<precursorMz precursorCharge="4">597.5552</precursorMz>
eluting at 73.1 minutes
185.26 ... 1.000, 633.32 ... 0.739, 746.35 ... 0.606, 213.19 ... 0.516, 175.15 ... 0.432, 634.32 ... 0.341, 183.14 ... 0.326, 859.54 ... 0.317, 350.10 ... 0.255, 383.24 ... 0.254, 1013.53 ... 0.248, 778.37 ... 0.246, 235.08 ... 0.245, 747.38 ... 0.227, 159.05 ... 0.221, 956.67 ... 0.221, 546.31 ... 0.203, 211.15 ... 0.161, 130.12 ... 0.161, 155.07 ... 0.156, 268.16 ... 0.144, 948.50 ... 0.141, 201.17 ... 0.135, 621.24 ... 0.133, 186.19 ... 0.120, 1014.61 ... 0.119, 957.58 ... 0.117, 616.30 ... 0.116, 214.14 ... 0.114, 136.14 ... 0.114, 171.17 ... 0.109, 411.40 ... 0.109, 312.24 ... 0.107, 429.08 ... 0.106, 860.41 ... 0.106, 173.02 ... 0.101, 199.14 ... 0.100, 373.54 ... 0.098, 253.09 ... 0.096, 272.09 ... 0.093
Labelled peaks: [(185.26, "a2"), (633.32, "y5"), (746.35, "y6"), (213.19, "b2"), (175.15, "y1"), (634.32, "y5 M+1"), (859.54, "y7"), (383.24, "y3"), (1013.53, "y9"), (778.37, "y14++"), (747.38, "y6 M+1"), (956.67, "y8"), (546.31, "y4"), (621.24, "y11++"), (1014.61, "y9 M+1"), (957.58, "y8 M+1"), (616.30, "y5-NH3"), (136.14, "imm Y"), (312.24, "y2 or b3"), (860.41, "y7 M+1")]
Possible identities: {"IVVGDPHDPDTDLGPLISYAHR": "99%"}
PTMs: none; Formula: C106H163N29O34; Monoisotopic mass: 2386.1917 Da; Precursor error: -0.0 ppm; Bonds covered: 11 of 21; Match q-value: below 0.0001; Neutral mass: 2386.192 Da; Order not shown by the fragments: I1-V2, V3-D8, P9-T11, D12-L13, A20-H21

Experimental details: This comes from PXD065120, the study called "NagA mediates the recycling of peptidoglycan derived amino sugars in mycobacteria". Species: Mycolicibacterium smegmatis. Conditions of this sample: material: whole cells; medium: Middlebrook 7H9; time: mid-exponential phase (OD600 0.8); genotype: nagA deletion mutant. Enzyme: trypsin. MS/MS acquired on Orbitrap Fusion. Fragment masses are of low resolution, good to about 0.5 m/z.